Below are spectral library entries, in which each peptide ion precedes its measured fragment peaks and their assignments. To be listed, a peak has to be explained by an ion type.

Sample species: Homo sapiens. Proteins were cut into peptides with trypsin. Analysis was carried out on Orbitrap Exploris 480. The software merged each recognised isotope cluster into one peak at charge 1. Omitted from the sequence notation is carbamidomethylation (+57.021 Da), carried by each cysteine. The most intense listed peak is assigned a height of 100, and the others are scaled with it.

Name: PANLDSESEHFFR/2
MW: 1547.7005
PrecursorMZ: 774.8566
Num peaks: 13
283.140 100 b3
322.187 21 y2
368.229 22 a4
396.224 17 b4
469.256 14 y3
511.251 23 b5
606.319 14 y4
718.329 5 y5-NH3
735.358 6 y5
822.391 14 y6
951.432 5 y7
1038.464 16 y8
1153.490 16 y9
Conf.: near certain, 99%

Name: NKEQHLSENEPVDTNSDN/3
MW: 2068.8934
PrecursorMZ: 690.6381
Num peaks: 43
169.134 23 internal PV-CO
185.056 15 internal SD-H2O
197.128 16 internal PV
199.071 12 internal SE-H2O
202.083 8 internal NS
203.066 20 internal SD
215.102 8 internal VD
216.098 15 internal TN
217.082 12 internal SE
226.119 10 b2-NH3
230.077 13 y2-H2O
231.061 21 y2-NH3
244.093 10 internal EN
248.088 40 y2
312.155 54 internal PVD
317.110 17 y3-H2O
335.120 22 y3
413.203 7 internal PVDT
418.158 8 internal DTNS
500.248 9 b4
527.248 10 internal PVDTN
533.185 8 y5-NH3
540.757 34 b9²⁺
596.270 15 b10-H2O²⁺
605.279 100 b10²⁺
637.306 26 b5
645.291 14 b11-NH3²⁺
647.230 9 y6-H2O
653.803 33 b11²⁺
694.832 7 b12-NH3²⁺
703.339 25 b12²⁺
750.392 34 b6
752.341 9 b13-NH3²⁺
760.852 30 b13²⁺
802.372 12 b14-H2O²⁺
811.377 13 b14²⁺
820.390 7 b7-NH3
837.420 11 b7
966.464 12 b8
969.429 9 b17²⁺
1080.505 10 b9
1192.526 9 b10-NH3
1209.552 63 b10
Conf.: near certain, 99%